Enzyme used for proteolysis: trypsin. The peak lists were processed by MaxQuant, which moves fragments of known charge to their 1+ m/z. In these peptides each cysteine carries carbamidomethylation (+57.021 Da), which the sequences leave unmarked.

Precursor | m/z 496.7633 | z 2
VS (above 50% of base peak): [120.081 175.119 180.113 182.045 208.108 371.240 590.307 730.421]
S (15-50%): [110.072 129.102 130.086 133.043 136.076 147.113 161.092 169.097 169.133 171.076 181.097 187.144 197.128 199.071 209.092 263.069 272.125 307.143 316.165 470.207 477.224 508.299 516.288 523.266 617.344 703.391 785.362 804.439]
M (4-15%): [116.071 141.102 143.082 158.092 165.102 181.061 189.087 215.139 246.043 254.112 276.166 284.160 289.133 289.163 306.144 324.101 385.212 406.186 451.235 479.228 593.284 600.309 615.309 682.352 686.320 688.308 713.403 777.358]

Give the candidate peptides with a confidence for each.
{"TSTILACAR": "near certain, 99%"}

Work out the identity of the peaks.
590.31 (y5), 175.12 (y1), 477.22 (y4), 171.08 (b2-18), 703.39 (y6), 133.04 (imm C(cam)), 272.13 (b3-18), 804.44 (y7), 161.09 (a2), 158.09 (y1-17), 406.19 (y3), 189.09 (b2), 385.21 (b4-18)

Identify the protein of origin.
Activator 1 subunit 5 (SFRICE_006172, A0A2H1V515, Spodoptera frugiperda), residues 57 to 65; the same sequence is also encoded elsewhere (other genes: 1).

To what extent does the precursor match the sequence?
The deviation from the calculated m/z of 496.7633 is 0.0 ppm.

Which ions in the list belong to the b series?
b2.

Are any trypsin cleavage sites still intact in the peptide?
No.